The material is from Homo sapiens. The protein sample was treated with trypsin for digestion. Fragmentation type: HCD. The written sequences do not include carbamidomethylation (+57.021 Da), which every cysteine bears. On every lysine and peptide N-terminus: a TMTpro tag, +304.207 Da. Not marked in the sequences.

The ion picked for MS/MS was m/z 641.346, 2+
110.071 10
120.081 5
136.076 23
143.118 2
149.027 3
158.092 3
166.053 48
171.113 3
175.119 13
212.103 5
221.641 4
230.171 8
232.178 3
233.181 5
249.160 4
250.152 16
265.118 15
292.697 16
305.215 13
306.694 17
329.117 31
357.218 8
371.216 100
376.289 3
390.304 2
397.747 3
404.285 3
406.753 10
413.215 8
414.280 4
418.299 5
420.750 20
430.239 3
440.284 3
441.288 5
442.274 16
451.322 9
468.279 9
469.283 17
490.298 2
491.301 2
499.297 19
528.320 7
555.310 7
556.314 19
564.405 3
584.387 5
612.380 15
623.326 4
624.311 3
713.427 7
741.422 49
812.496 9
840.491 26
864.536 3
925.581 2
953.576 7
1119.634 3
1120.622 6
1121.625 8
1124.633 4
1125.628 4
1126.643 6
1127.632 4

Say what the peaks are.
Imm-H 110.071, Imm-Y 136.076, GL-CO internal 143.118, y1 166.053, GL internal 171.113, y2-CH4SO 265.118, cleaved tag 305.215, y2 329.117, b4++ 371.216, a1 414.280, b5++ 420.750, b1 442.274, b2 499.297, a3 584.387, b3 612.380, a4 713.427, b4 741.422, a5 812.496, b5 840.491, a6 925.581, b6 953.576

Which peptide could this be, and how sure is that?
HGLEVIYM(ox) (99%)

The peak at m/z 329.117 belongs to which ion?
What appears at m/z 329.117 is y2, namely the last 2 residues (YM), charge 1+.